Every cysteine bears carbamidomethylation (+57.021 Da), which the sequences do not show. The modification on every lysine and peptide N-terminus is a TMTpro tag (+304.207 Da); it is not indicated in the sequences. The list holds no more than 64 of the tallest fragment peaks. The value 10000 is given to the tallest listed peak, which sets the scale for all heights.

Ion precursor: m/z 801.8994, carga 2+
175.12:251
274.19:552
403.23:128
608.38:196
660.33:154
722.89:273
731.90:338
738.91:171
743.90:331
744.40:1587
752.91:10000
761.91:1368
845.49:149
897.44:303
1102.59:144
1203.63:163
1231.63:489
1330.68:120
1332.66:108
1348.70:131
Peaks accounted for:
175.12	y1
274.19	y2
403.23	y3
660.33	y6
608.38	b2
897.44	y9-H3PO4
845.49	b5-H3PO4
1102.59	b8-H3PO4
1231.63	b9-H3PO4
752.91	parent-H3PO4²⁺
Putative IDs: {"FRPAS(+79.97)AGEEVR": "95%"}
Mods: phosphorylation on S5 | Mass error: -2.8 ppm | Bond coverage: 5 of 10 | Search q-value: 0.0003 | Residues whose order the peaks leave open: F1-R2, P3-S5, A6-E8

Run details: Experimental condition: fraction: 6. The proteins were cleaved with trypsin. Fragmentation by HCD.